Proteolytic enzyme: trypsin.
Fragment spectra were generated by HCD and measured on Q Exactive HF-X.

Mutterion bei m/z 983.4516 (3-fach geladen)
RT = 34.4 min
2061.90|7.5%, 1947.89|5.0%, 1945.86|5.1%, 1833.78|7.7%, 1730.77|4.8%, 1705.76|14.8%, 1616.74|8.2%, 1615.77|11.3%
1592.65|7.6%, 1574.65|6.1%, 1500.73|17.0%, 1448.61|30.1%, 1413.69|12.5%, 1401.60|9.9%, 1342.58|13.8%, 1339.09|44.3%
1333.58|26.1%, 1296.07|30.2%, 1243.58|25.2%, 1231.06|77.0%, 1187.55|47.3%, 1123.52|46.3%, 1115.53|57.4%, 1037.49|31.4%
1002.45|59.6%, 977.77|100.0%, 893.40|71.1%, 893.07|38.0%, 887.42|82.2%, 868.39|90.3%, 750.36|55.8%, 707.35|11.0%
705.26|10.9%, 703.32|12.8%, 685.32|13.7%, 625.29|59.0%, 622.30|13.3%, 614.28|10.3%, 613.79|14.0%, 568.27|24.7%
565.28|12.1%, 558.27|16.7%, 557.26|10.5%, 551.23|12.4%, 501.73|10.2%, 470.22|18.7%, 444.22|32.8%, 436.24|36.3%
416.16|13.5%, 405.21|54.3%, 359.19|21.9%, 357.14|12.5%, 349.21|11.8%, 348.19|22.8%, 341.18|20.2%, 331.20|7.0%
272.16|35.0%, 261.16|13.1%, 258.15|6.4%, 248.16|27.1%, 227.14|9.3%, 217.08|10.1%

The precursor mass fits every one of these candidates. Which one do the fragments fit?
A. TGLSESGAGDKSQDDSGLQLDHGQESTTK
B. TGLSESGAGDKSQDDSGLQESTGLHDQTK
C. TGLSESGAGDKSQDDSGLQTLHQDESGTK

Which one? A, TGLSESGAGDKSQDDSGLQLDHGQESTTK. Count the b and y ions that match: 34 for A, 25 for B and 25 for C.

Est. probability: 99%
Interpreted peaks: 217.08 (internal SE), 248.16 (y2+), 258.15 (internal GLS), 272.16 (b3+), 331.20 (y3-H2O+), 341.18 (b4-H2O+), 349.21 (y3+), 359.19 (b4+), 436.24 (y4+), 444.22 (y8++), 470.22 (b5-H2O+), 501.73 (y9++), 557.26 (b6-H2O+), 558.27 (y10++), 565.28 (y5+), 613.79 (y11-NH3++), 614.28 (b7-H2O+), 622.30 (y11++), 685.32 (b8-H2O+), 703.32 (b8+), 707.35 (y13++), 750.36 (y7+), 887.42 (y8+), 977.77 (parent-NH3+++), 1002.45 (y9+), 1037.49 (y19++), 1115.53 (y10+), 1123.52 (y21++), 1187.55 (y23++), 1231.06 (y24++), 1243.58 (y11+), 1333.58 (b14+), 1339.09 (y26++), 1342.58 (b27-NH3++), 1401.60 (b28++), 1413.69 (y13+), 1448.61 (b15+), 1500.73 (y14+), 1574.65 (b17-H2O+), 1592.65 (b17+), 1615.77 (y15+), 1705.76 (b18+), 1730.77 (y16+), 1833.78 (b19+), 1945.86 (y18+), 2061.90 (b21+)